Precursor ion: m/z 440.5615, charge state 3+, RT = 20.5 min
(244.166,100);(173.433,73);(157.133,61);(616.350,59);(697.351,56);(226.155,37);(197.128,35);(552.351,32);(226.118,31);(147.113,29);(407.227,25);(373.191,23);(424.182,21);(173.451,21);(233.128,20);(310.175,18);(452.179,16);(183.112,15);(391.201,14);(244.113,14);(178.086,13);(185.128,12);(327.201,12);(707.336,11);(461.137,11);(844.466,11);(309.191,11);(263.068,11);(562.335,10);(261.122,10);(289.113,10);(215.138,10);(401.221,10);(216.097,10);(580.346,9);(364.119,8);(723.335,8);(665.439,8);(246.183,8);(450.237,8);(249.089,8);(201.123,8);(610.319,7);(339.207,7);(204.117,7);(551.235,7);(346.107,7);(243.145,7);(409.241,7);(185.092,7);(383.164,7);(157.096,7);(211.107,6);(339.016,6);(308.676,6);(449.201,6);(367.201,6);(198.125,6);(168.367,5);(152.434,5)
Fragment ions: 147.11 is y1 +K | 244.17 is y2 +P | 391.20 is y3 +M(+15.99) | 616.35 is y5 +PK | 308.68 is y5²⁺ | 844.47 is y7 +DI | 226.16 is y2-H2O | 327.20 is y3-CH4SO | 373.19 is y3-H2O | 552.35 is y5-CH4SO | 211.11 is b2-NH3 | 346.11 is internal TM(+15.99)D-H2O | 364.12 is internal TM(+15.99)D
Candidate sequences:
1) LNTM(+15.99)DIPKM(+15.99)PK [99%]
Mods: oxidation on M4 and oxidation on M9
Molecular formula: C56H98N14O18S2
Error: +0.1 ppm
Matched intensity: 33%
Bond coverage: 5 of 10
Measured neutral mass: 1318.663 Da
Residues the ladder does not order: L1-M4, D5-I6, P7-K8

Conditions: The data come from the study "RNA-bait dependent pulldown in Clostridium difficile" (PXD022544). The sample comes from Clostridioides difficile 630. Conditions of this sample: strain: 630; material: cell lysate; extract: RNA-bait pull-down eluate (streptavidin beads). The proteins underwent trypsin digestion. Instrument: Orbitrap Fusion, HCD.